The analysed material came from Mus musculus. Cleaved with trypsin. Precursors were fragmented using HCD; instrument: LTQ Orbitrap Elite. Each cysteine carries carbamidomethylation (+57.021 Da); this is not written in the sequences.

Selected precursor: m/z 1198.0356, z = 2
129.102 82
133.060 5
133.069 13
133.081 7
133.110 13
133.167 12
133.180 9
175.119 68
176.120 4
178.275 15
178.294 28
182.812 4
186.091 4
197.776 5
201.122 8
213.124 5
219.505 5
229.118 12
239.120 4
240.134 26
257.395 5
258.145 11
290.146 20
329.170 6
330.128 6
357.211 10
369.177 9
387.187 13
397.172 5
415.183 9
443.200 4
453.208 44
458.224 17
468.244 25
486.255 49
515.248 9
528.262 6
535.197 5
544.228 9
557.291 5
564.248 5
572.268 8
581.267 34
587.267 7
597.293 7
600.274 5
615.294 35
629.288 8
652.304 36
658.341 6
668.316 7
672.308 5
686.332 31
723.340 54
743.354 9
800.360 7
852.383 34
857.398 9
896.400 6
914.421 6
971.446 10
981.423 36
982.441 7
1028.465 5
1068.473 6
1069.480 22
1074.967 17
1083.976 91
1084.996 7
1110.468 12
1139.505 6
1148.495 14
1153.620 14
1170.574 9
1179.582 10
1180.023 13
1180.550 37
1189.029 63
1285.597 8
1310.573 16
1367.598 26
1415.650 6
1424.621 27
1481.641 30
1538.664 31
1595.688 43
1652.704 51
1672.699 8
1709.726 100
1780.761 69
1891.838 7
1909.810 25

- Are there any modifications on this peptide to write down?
  Negative.

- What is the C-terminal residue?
  R (arginine).

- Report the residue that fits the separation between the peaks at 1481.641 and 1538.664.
  The interval measures 57.023 and matches glycine (G), residue mass 57.021.

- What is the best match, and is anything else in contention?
  VEKEEAGGGGGGGISEEEAAQYDR
How sure: 99%

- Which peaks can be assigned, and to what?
  175.119 y1, 290.146 y2, 453.208 y3, 581.267 y4, 652.304 y5, 723.340 y6, 852.383 y7, 981.423 y8, 1110.468 y9, 1310.573 y11, 1367.598 y12, 1424.621 y13, 1481.641 y14, 1538.664 y15, 1595.688 y16, 1652.704 y17, 1709.726 y18, 1780.761 y19, 1909.810 y20, 1083.976 y22^2, 1148.495 y23^2, 229.118 b2, 357.211 b3, 486.255 b4, 615.294 b5, 686.332 b6, 743.354 b7, 857.398 b9, 914.421 b10, 971.446 b11, 1028.465 b12, 1285.597 b15, 1672.699 b18, 564.248 y4-NH3, 1074.967 y22-H2O^2, 1139.505 y23-H2O^2, 468.244 b4-H2O, 597.293 b5-H2O, 668.316 b6-H2O, 896.400 b10-H2O, 1180.550 b14-H2O, 201.122 a2, 658.341 a6, 1189.029 p-H2O^2, 240.134 int. EK-H2O, 258.145 int. EK, 330.128 int. EEA, 369.177 int. EKE-H2O, 387.187 int. EKE, 458.224 int. KEEA, 176.120 y1 iso1

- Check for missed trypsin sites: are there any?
  1 altogether: after K3.